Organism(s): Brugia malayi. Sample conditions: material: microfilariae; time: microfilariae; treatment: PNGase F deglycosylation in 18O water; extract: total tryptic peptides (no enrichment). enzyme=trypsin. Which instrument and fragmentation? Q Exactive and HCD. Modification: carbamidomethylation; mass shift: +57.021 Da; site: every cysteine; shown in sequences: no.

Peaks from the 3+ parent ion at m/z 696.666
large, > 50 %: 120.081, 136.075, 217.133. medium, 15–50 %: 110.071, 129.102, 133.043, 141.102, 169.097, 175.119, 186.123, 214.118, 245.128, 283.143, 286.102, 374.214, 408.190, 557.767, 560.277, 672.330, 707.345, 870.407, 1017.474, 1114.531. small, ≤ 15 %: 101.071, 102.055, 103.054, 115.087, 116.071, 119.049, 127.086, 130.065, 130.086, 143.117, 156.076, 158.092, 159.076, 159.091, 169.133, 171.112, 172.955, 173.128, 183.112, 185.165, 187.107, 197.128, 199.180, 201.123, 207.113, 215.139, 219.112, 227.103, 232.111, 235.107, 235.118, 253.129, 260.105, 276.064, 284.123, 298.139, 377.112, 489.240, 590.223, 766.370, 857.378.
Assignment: NVTDCVVSVPFYFADAQR
ID confidence: confident, 99%
PTMs: only the fixed ones
Chemical formula: C93H138N24O29S
Matched intensity: 71%
Bond coverage: 10 of 17
Species: Brugia malayi
Order not fixed by the main ion series: N1-V2, T3-C5, V6-V9, A16-Q17
Matched peaks:
| m/z | ion |
|---|---|
| 101.071 | immonium Q |
| 120.081 | immonium F |
| 133.043 | immonium C(cam) |
| 136.075 | immonium Y |
| 158.092 | y1-NH3 |
| 169.097 | internal VS-H2O |
| 169.133 | internal VP-CO |
| 173.128 | internal VT-CO |
| 175.119 | y1 |
| 183.112 | internal VT-H2O |
| 186.123 | a2 |
| 187.107 | internal VS |
| 197.128 | internal VP |
| 201.123 | internal VT |
| 214.118 | b2 |
| 217.133 | internal PF-CO |
| 219.112 | internal FA |
| 232.111 | internal CV-CO |
| 245.128 | internal PF |
| 260.105 | internal CV |
| 276.064 | internal DC |
| 298.139 | b3-NH3 |
| 374.214 | y3 |
| 377.112 | internal TDC |
| 408.190 | internal PFY |
| 489.240 | y4 |
| 557.767 | y9 2+ |
| 560.277 | y5 |
| 590.223 | b5 |
| 707.345 | y6 |
| 857.378 | b8-H2O |
| 870.407 | y7 |
| 1017.474 | y8 |
| 1114.531 | y9 |